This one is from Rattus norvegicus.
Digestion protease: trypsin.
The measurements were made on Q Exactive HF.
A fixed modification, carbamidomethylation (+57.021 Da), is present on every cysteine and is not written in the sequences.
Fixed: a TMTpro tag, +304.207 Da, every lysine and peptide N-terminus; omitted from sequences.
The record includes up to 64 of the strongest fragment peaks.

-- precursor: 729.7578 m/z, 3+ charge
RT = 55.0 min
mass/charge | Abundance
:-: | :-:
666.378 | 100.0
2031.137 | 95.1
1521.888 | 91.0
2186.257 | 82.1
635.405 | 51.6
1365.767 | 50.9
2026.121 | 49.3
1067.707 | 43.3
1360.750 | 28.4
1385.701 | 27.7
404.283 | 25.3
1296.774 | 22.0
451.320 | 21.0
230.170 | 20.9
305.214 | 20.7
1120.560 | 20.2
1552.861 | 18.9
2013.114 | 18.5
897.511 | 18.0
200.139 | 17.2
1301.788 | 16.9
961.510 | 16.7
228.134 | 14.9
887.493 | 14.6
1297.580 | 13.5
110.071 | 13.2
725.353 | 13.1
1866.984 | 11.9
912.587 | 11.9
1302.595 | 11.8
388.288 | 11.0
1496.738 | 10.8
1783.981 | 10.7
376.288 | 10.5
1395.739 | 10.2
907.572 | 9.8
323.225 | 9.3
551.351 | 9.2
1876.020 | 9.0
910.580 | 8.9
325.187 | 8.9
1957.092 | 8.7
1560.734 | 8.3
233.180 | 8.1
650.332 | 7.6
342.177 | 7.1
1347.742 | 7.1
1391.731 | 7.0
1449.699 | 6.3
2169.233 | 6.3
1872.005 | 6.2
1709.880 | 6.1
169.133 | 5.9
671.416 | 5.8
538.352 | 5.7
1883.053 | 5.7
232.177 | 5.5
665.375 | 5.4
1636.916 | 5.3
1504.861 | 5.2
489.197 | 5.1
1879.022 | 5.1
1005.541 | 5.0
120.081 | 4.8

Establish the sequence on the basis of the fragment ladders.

Precursor record: m/z 729.7578 | charge 3+ | neutral mass 2186.252 Da.

Stepping through the y ions from the C-terminus, beginning from water plus a proton (19.018):
y1 451.320: +432.302 = K(+304.21)
y2 538.352: +87.032 = S
y3 635.405: +97.053 = P
y4 1067.707: +432.302 = K(+304.21)
y6 1296.774: +229.067 = maybe D + N; order not shown
y8 1521.888: +225.114 = maybe P + Q; order not shown
y9 1636.916: +115.028 = D
y10 1783.981: +147.065 = F
End of the y ladder to MH+: 403.28 = V with the terminal +304.21

b fragments, read from the N-terminus, starting with one proton (1.007):
b1 404.283: +403.276 = V with the terminal +304.21
b2 551.351: +147.068 = F
b3 666.378: +115.027 = D
b ion 1005.541: +339.163 = a gap that this step does not resolve
b ion 1120.560: +115.019 = D
b ion 1552.861: +432.301 = K(+304.21)
Remaining mass between the last b ion and MH+ - H2O: 616.39 = a gap that this step does not resolve

The complement of y 1296.774 lies 114.05 from b 1005.541: N

From these steps alone: VFD[gap 225.114]NDKPSK.

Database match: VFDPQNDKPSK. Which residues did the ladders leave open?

PQ accounts for the 225.114 gap (calc. 225.111).
Calculated mass 2186.252 Da; observed 2186.252 Da.

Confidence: 0.99
Marked peaks: 451.320 (y1 +K), 538.352 (y2 +S), 635.405 (y3 +P), 1067.707 (y4 +K), 1296.774 (y6 +ND), 1521.888 (y8 +PQ), 1636.916 (y9 +D), 1783.981 (y10 +F), 404.283 (b1 +V), 551.351 (b2 +F), 666.378 (b3 +D), 1005.541 (b6 +PQN), 1120.560 (b7 +D), 1552.861 (b8 +K), 1504.861 (y8-NH3), 376.288 (a1), 887.493 (internal-PQNDK), 120.081 (imm F), 305.214 (whole tag)